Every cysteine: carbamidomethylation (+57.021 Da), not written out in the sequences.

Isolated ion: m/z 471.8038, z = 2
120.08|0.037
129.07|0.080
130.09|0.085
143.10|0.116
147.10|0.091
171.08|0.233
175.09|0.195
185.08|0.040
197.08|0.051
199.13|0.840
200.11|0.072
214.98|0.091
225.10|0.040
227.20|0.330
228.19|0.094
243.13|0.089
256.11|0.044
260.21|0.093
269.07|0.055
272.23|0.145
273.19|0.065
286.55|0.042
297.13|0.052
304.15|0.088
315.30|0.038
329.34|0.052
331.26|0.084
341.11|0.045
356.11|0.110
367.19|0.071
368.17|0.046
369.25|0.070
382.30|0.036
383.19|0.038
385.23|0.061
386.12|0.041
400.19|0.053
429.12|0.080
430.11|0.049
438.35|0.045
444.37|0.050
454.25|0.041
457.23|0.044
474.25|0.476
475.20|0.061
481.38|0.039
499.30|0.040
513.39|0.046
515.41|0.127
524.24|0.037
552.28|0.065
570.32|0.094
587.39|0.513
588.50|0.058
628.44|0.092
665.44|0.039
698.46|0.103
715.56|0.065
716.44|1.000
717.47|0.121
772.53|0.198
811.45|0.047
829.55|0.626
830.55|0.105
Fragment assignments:
147.10	y1
260.21	y2
331.26	y3
444.37	y4
515.41	y5
628.44	y6
715.56	y7
772.53	y8
829.55	y9
171.08	b2
228.19	b3
499.30	b6
129.07	y1-H2O
130.09	y1-NH3
243.13	y2-NH3
698.46	y7-NH3
811.45	y9-H2O
297.13	b4-H2O
481.38	b6-H2O
665.44	b8-H2O
143.10	a2
830.55	y9 isotope
Candidate sequences:
1. LGGSLALAIK, 50%
2. LGGSLAIALK, 50%
Measured neutral mass: 941.593 Da

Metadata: Species listed for the study: Rhizobium sp. Leaf68 and Sphingomonas sp. Leaf257. Cell pellets lysed in urea with sonication, reduced, alkylated, trypsin digested, C18 desalted; analysed by nanoUPLC on Orbitrap Fusion Tribrid, 3% ACN/0.1% FA resolubilization. Digested with trypsin. Instrument: Orbitrap Fusion (fragmentation by HCD). Expect fragment mass errors of up to 0.5 m/z.